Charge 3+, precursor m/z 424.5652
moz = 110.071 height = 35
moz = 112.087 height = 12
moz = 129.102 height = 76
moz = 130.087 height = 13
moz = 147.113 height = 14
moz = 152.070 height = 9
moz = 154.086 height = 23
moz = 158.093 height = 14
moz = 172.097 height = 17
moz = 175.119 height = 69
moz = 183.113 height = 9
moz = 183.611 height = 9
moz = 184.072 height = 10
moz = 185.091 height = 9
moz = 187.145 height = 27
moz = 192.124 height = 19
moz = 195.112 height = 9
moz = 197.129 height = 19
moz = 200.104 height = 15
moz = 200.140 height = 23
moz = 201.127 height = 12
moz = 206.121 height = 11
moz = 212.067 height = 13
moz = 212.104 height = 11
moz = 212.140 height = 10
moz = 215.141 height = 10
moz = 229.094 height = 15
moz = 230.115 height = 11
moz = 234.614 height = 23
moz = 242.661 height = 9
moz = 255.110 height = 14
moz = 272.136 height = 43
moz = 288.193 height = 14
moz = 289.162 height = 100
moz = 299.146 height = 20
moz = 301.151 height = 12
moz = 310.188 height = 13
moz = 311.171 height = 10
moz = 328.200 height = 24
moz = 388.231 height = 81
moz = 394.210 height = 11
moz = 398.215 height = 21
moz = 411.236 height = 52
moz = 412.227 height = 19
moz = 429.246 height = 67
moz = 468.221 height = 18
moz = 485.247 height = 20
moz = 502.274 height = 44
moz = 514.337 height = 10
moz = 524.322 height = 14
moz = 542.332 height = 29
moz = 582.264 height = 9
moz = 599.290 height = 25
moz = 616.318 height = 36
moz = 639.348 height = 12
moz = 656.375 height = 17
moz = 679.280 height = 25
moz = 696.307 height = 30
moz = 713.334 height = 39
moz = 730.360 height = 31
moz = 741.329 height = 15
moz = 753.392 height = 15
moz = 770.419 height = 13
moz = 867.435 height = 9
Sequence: KAQTLNNNVNR (prob. 0.99)
PTMs: none; Intensity explained: 66%; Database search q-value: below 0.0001; Source protein: Laminin subunit alpha-3 (LAMA3, Q16787); Protein positions: 1915-1925; Neutral mass: 1270.674 Da; Order taken from the database: K1-A2
Assigned peaks: 112.09 = Imm-R-NH3, 158.09 = y1-NH3, 175.12 = y1, 183.11 = b2-NH3, 187.15 = int(TL-CO), 197.13 = int(TL-H2O), 200.10 = int(AQ), 200.14 = b2, 206.12 = b4-H2O(2+), 212.10 = int(QT-H2O), 215.14 = int(TL), 229.09 = int(NN), 230.12 = int(QT), 272.14 = y2-NH3, 289.16 = y2, 301.15 = int(AQT), 310.19 = b3-H2O, 311.17 = b3-NH3, 328.20 = b3, 388.23 = y3, 411.24 = b4-H2O, 429.25 = b4, 485.25 = y4-NH3, 502.27 = y4, 514.34 = a5, 524.32 = b5-H2O, 542.33 = b5, 599.29 = y5-NH3, 616.32 = y5, 639.35 = b6-NH3, 656.38 = b6, 713.33 = y6-NH3, 730.36 = y6, 753.39 = b7-NH3, 770.42 = b7, 867.44 = b8-NH3

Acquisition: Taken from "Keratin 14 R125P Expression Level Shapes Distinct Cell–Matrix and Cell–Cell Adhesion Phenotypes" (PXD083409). Derived from Homo sapiens. Experimental condition: material: integrin adhesion complexes from keratinocytes; time: 72 h culture; extract: DTBP-crosslinked integrin adhesion complex isolation, in-gel trypsin digestion. The sample was digested using trypsin. Note that the instrument was Q Exactive HF.